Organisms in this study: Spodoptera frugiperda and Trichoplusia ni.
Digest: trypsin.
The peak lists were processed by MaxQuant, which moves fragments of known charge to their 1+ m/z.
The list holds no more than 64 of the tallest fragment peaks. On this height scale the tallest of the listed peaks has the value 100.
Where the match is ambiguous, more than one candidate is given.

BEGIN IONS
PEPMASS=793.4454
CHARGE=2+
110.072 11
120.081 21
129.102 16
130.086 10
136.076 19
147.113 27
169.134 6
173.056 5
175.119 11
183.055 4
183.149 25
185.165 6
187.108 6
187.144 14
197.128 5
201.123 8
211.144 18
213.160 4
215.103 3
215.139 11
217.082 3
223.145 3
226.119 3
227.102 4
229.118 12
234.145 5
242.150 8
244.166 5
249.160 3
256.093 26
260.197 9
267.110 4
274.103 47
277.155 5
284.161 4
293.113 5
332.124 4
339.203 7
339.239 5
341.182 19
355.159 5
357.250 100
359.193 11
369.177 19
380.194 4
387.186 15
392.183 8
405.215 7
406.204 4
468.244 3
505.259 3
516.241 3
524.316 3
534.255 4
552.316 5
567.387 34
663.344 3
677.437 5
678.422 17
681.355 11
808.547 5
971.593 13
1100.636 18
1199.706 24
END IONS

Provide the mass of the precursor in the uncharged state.
1584.876 Da. Working: subtract the proton mass 1.00728 from the m/z, then multiply by 2.

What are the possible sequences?
GDTIVEYLQPIPLK
ID confidence: firm
Competing matches: none

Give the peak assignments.
y_3 357.250
b_3 274.103
y_5 567.387
y_1 147.113
b_3-H2O 256.093
int(PI-CO) 183.149
y_10 1199.706
immonium Y 136.076
b_4-H2O 369.177
int(PI) 211.144
y_9 1100.636
y_6-NH3 678.422
y_1-H2O 129.102
b_4 387.186
int(TI-CO) 187.144
y_8 971.593
int(VE) 229.118
int(TI) 215.139
a_4 359.193
y_1-NH3 130.086
y_2 260.197
int(LQ) 242.150
int(VEY) 392.183
int(VE-CO) 201.123
int(LQP) 339.203
int(YLQ) 405.215
int(IV-CO) 185.165
int(TI-H2O) 197.128
int(EY) 293.113
y_3-H2O 339.239
int(YL) 277.155
b_2 173.056
int(EYLQ) 534.255
int(IV) 213.160
int(QP) 226.119
b_5-H2O 468.244
int(DT) 217.082
int(YL-CO) 249.160

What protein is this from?
Large ribosomal subunit protein mL38 (LOC118281674, A0A9R0DKS6, Spodoptera frugiperda), residues 213 to 226 (shared; other genes: 1).

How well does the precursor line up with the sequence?
m/z (calc) = 793.4454; error = 0.0 ppm.